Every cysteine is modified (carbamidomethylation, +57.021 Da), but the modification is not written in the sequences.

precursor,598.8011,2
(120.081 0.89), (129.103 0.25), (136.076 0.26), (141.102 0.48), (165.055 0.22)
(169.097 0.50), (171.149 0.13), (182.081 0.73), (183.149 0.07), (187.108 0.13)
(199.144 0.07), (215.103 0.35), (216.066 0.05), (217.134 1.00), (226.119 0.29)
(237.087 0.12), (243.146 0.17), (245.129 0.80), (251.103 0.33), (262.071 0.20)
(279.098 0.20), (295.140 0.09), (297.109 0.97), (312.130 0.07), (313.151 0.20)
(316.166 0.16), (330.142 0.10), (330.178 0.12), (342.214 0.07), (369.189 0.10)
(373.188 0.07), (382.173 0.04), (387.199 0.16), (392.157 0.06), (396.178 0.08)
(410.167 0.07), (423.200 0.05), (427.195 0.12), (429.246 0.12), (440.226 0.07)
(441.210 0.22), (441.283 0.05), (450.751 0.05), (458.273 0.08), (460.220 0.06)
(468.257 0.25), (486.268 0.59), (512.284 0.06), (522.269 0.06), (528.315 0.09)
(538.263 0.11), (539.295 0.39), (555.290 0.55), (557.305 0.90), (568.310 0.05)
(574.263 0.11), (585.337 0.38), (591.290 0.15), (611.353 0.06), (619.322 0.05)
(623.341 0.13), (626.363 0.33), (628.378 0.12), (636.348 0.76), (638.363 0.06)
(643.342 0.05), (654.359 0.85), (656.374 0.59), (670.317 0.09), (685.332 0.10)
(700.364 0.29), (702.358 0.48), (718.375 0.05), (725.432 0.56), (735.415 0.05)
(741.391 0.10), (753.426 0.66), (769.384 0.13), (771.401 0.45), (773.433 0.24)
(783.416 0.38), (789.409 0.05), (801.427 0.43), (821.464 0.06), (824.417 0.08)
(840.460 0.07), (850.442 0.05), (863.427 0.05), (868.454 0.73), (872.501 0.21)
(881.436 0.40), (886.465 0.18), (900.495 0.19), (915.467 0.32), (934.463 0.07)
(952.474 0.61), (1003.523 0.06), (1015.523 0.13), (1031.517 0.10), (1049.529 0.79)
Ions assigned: 217.134 = a2, 297.109 = y2, 120.081 = imm(F), 245.129 = b2, 1049.529 = y10, 182.081 = y1, 952.474 = y9, 555.290 = internal-PAGSNK, 702.358 = b7, 801.427 = b8, 881.436 = y8, 783.416 = b8-H2O, 226.119 = internal-PAG, 136.076 = imm(Y), 773.433 = a8, 872.501 = a9, 313.151 = internal-PAGS, 279.098 = y2-H2O, 900.495 = b9, 387.199 = internal-GSNK, 316.166 = b3, 623.341 = y5, 1015.523 = b10, 429.246 = internal-SNKV, 427.195 = internal-PAGSN, 330.178 = internal-SNK, 574.263 = b6, 330.142 = internal-AGSN, 1031.517 = y10-H2O, 685.332 = b7-NH3, 824.417 = y7, 396.178 = y3, 342.214 = internal-NKV, 373.188 = b4, 934.463 = y9-H2O, 460.220 = b5, 441.283 = internal-NKVV, 863.427 = y8-H2O, 450.751 = b9++
Matches: {"FPAGSNKVVDY": 0.99}
Formula: C55H81N13O17
Precursor error: +0.3 ppm
Intensity explained: 46%
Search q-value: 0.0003
Protein's organism: Caenorhabditis elegans
Precursor neutral mass: 1195.588 Da
Order not fixed by the main ion series: none

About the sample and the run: Derived from Caenorhabditis elegans. Digested with chymotrypsin.